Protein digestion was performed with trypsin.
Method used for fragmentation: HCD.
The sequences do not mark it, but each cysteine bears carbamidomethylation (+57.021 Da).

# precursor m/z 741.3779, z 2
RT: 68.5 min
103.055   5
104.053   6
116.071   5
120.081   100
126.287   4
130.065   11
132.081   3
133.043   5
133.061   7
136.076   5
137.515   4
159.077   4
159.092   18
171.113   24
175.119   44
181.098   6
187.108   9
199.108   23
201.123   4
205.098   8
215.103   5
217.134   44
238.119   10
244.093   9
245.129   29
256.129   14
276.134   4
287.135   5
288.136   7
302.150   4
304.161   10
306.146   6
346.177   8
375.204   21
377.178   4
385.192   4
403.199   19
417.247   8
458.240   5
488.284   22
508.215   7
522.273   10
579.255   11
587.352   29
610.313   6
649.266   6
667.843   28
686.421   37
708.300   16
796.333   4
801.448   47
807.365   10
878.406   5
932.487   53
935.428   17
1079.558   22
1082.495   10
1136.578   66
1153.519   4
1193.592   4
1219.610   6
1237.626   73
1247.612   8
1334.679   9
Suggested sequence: FPTGFMDVVAIER, probability 0.99
Theoretical neutral mass: 1480.7384 Da
Mass error: +1.9 ppm
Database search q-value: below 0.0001
Measured neutral mass: 1480.741 Da
Order not fixed by the main ion series: none
Marked peaks: y1 at 175.119, y2 at 304.161, y3 at 417.247, y4 at 488.284, y5 at 587.352, y6 at 686.421, y7 at 801.448, y8 at 932.487, y9 at 1079.558, y10 at 1136.578, y11 at 1237.626, y12 at 1334.679, y12++ at 667.843, b2 at 245.129, b3 at 346.177, b4 at 403.199, b7 at 796.333, y2-NH3 at 287.135, y11-H2O at 1219.610, y11-H2O++ at 610.313, a2 at 217.134, a4 at 375.204, internal TG at 159.077, internal VA at 171.113, internal PT-H2O at 181.098, internal DV-CO at 187.108, internal PT at 199.108, internal GF at 205.098, internal DV at 215.103, internal PTG-H2O at 238.119, internal PTG at 256.129, internal TGF-H2O at 288.136, internal TGF at 306.146, internal PTGFMD at 649.266, imm M at 104.053, imm F at 120.081